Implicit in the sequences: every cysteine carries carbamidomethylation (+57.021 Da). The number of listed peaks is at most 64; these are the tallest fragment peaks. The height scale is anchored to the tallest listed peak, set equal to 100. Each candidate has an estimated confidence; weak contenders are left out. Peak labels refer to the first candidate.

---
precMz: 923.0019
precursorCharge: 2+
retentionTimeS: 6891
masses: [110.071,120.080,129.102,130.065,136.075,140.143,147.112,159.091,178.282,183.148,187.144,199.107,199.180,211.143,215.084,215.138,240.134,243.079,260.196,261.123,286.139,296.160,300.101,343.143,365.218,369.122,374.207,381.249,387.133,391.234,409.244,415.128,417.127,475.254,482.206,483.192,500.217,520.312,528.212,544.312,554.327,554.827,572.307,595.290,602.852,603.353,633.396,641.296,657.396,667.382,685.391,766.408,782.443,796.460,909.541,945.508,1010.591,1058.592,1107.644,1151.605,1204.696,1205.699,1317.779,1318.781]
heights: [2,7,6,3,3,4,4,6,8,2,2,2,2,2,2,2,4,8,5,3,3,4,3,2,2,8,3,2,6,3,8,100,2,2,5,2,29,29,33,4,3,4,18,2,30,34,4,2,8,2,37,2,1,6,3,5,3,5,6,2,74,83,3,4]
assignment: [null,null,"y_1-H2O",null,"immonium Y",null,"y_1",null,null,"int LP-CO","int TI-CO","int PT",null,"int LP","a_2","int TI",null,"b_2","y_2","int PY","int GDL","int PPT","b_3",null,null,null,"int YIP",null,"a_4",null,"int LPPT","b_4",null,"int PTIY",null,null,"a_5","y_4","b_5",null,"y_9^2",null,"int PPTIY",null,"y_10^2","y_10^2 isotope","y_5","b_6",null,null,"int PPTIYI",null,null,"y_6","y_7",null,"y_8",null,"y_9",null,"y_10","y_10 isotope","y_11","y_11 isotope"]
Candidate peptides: {"(pyro)-QMGDLLPPTIYIPYLK": 0.90}
PTMs: cyclisation to pyroglutamate on the N-terminus
Chemical formula: C89H137N17O23S
Mass error: +5.3 ppm
Explained intensity: 86%
Backbone bonds with an ion: 13 of 15
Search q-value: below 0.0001
Source protein: Nuclear pore complex protein Nup205 (NUP205, Q92621)
Location: 500-515

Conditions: Species sampled: Homo sapiens. Sample conditions: strain: U2OS; material: cells; genotype: overexpression of TMEM55B-GFP; extract: GFP immunoprecipitation, gel bands. Digestion enzyme: trypsin. The spectra come from Orbitrap Fusion Lumos, and fragmentation was by HCD.